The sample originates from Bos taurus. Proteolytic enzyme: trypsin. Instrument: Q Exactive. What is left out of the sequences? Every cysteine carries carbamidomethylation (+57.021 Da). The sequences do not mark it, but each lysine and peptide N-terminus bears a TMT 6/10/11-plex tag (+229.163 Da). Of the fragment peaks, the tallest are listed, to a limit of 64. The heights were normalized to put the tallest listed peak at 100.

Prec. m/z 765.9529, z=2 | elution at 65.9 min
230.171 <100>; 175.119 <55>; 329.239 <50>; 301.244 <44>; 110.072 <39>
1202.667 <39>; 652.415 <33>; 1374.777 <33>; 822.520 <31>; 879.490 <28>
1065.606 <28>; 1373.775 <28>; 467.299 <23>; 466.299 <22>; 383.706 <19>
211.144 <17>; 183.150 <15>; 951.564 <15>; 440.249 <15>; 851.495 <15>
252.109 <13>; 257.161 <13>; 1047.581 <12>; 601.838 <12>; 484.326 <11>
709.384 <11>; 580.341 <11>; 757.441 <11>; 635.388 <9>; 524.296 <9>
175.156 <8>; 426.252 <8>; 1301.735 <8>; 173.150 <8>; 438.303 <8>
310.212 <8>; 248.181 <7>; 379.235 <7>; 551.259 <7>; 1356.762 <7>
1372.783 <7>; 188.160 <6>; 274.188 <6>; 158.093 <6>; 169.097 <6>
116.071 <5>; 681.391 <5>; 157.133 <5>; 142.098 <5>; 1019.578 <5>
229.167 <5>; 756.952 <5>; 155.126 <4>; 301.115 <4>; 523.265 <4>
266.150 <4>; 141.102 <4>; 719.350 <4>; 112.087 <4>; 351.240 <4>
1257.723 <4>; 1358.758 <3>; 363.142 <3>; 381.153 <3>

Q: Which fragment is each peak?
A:
110.072  Imm-H
112.087  Imm-R-NH3
141.102  int(PA-CO)
158.093  y1-NH3
169.097  int(PA)
175.119  y1
183.150  int(LP-CO)
211.144  int(LP)
230.171  cleaved tag
252.109  int(HN)
257.161  y2-NH3
266.150  int(PAP)
274.188  y2
301.115  int(NEG)
301.244  a1
310.212  int(PIV)
329.239  b1
363.142  int(HNE-H2O)
379.235  int(LPAP)
381.153  int(HNE)
438.303  a2
440.249  b6 2+
466.299  b2
467.299  y4-NH3
484.326  y4
524.296  b8 2+
580.341  b3
601.838  y11 2+
635.388  y6-NH3
652.415  y6
681.391  a4
709.384  b4
756.952  p-H2O 2+
757.441  p-NH3 2+
822.520  y8
851.495  a6
879.490  b6
951.564  y9
1047.581  b8
1065.606  y10
1202.667  y11
1257.723  b10

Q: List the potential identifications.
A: VHNEGLPAPIVR
Conf.: firm, 99%
Alternatives: -

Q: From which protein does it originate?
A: Ig-like domain-containing protein (A0A3Q1M3L6), residues 229 to 240.